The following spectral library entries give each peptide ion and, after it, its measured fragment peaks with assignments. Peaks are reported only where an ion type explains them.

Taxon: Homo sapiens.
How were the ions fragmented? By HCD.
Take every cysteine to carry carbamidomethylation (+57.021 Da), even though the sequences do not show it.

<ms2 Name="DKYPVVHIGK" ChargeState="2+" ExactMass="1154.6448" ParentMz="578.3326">
<mz_array>110.072 129.103 130.087 136.076 147.113 197.129 204.135 223.157 226.119 227.103 237.136 244.130 251.151 317.219 350.219 375.237 379.199 389.183 390.170 407.194 433.256 454.281 546.343 553.348 603.367 652.417 749.469 912.534</mz_array>
<intensity_array>153 667 33 192 79 88 81 38 451 67 35 404 117 38 41 92 88 265 75 455 261 224 292 106 35 32 999 317</intensity_array>
<annotation>"H immonium" "y1-H2O" "y1-NH3" "Y immonium" "y1" "int. PV" "y2" "int. HI-CO" "b2-H2O" "b2-NH3" "int. VH" "b2" "int. HI" "y3" "int. VHI" "y7^2" "a3" "b3-H2O" "b3-NH3" "b3" "int. PVVH" "y4" "int. PVVHI" "y5" "int. PVVHIG" "y6" "y7" "y8"</annotation>
</ms2>
Assignment confidence: 99%

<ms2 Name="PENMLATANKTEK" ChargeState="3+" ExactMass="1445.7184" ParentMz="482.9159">
<mz_array>129.103 130.087 145.098 147.113 173.092 199.108 218.096 227.103 243.146 244.093 246.092 341.147 345.693 359.175 375.135 377.204 396.217 415.232 431.734 444.193 455.165 472.187 476.912 505.300 545.283 557.279 568.244 585.271 602.317 610.820 619.344 639.282 656.307 675.343 690.379 739.345 774.408 791.427 844.448 862.463 957.533 975.547</mz_array>
<intensity_array>673 270 118 377 122 585 140 518 76 167 179 841 164 132 76 328 281 115 145 265 116 999 396 169 152 169 114 390 171 265 499 175 209 200 733 160 130 908 159 707 68 202</intensity_array>
<annotation>"y1-H2O" "y1-NH3" "int. AT-CO" "y1" "int. AT" "a2" "int. NM-CO" "b2" "int. NK" "int. EN" "int. NM" "b3" "y6^2" "int. NML" "int. ENM" "y3" "y7^2" "int. TANK" "y8^2" "a4" "b4-NH3" "b4" "precursor-H2O^3" "y4" "y10-NH3^2" "a5" "b5-NH3" "b5" "y5-NH3" "y11^2" "y5" "b6-NH3" "b6" "y12^2" "y6" "b7-H2O" "y7-NH3" "y7" "y8-H2O" "y8" "y9-H2O" "y9"</annotation>
</ms2>
Assignment confidence: 99%